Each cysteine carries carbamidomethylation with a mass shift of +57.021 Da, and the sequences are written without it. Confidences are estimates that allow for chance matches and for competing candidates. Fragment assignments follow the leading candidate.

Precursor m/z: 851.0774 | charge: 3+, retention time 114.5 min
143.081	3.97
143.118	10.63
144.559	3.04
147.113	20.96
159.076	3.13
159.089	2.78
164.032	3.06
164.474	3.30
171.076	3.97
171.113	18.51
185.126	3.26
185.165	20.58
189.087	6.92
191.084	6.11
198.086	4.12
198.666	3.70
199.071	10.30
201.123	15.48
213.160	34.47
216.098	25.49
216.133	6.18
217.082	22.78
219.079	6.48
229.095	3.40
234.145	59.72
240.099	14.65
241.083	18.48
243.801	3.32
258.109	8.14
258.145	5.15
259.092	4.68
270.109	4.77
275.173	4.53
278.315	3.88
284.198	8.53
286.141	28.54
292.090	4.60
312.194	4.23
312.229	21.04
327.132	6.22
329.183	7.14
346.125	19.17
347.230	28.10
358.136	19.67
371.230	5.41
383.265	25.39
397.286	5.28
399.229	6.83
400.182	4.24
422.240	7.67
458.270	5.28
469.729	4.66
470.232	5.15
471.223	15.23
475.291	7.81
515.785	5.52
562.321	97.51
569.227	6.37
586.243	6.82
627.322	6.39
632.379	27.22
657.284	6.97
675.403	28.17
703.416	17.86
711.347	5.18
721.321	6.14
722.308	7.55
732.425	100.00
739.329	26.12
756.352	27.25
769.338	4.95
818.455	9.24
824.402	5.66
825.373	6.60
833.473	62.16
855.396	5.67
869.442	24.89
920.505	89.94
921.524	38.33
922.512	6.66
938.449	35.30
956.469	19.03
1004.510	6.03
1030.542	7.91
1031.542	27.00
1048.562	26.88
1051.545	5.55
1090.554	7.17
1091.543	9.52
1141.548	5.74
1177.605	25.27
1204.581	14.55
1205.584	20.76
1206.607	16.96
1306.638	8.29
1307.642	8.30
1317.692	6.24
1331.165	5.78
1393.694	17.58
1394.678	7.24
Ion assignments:
147.113	y1
234.145	y2
347.230	y3
475.291	y4
562.321	y5
675.403	y6
732.425	y7
833.473	y8
920.505	y9
1048.562	y10
1177.605	y11
1306.638	y12
1393.694	y13
171.113	b2
286.141	b3
399.229	b4
756.352	b7
869.442	b8
956.469	b9
216.133	y2-H2O
1030.542	y10-H2O
1031.542	y10-NH3
515.785	y10-H2O²⁺
739.329	b7-NH3
938.449	b9-H2O
143.118	a2
258.145	a3
371.230	a4
159.076	int(AS)
171.076	int(ST-H2O)
189.087	int(ST)
191.084	int(SM-CO)
198.086	int(QS-H2O)
199.071	int(SE-H2O)
201.123	int(IS)
216.098	int(QS)
217.082	int(SE)
219.079	int(SM)
229.095	int(NN)
240.099	int(EQ-H2O)
241.083	int(EE-H2O)
258.109	int(EQ)
259.092	int(EE)
329.183	int(ISQ)
346.125	int(SEE)
358.136	int(NNE)
471.223	int(LNNE)
1307.642	y12 13C
Candidate sequences:
1) VADLNNEISMASEEQSTGISQISK - 0.99
Mass error: -0.6 ppm
Backbone bonds with an ion: 19 of 23
Organism: Bdellovibrio bacteriovorus
Observed mass: 2550.210 Da
Probably co-isolated: VIVAINSDANAPIFQK (2+), giving b2 213.160, y2 275.173, b3 312.229, b4 383.265, y3 422.240, y5 632.379, y6 703.416, y10 1090.554

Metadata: Recorded for this sample: organism: Bdellovibrio bacteriovorus; material: cells; extract: whole cell extract; method: Q Exactive, HCD, 120 min gradient. Enzymatic digestion was performed using trypsin. Precursor fragmentation: HCD.